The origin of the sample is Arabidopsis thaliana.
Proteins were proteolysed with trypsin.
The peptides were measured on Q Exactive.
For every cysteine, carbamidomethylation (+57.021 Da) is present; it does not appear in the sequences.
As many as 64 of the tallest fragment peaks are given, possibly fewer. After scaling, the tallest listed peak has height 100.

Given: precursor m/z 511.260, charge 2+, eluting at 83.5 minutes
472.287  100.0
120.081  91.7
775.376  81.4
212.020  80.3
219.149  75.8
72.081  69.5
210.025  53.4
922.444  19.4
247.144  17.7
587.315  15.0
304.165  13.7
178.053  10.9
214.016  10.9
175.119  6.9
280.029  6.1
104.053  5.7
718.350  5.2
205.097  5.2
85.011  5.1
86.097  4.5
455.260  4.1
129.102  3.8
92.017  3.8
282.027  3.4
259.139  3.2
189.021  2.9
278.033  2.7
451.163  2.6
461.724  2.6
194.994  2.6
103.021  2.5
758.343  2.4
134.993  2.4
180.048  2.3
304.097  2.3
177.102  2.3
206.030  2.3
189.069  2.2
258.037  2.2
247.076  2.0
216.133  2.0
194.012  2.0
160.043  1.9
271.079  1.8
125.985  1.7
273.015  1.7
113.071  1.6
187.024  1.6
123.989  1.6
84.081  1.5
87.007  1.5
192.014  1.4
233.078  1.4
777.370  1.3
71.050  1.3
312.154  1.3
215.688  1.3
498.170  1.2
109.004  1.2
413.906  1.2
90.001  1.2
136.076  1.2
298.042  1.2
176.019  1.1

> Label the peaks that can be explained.
y1 +R = 175.119 | y4 +PVT = 472.287 | y5 +D = 587.315 | y6 +M = 718.350 | y7 +G = 775.376 | y8 +F = 922.444 | y8²⁺ = 461.724 | b2 +VF = 247.144 | b3 +G = 304.165 | y2-NH3 = 259.139 | y4-NH3 = 455.260 | y7-NH3 = 758.343 | a2 = 219.149 | int FG-CO = 177.102 | int GM = 189.069 | int FG = 205.097 | int MD = 247.076 | int GMD = 304.097 | int DPV = 312.154 | int FGMD = 451.163 | imm(V) = 72.081 | imm(M) = 104.053 | imm(F) = 120.081

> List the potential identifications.
VFGMDPVTR
Confidence: confident, 99%

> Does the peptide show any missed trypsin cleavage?
No, none.

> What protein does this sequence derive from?
DNA-directed RNA polymerases II, IV and V subunit 3 (NRPB3, Q39211), residues 220 to 228; it is shared, with other genes numbering 1.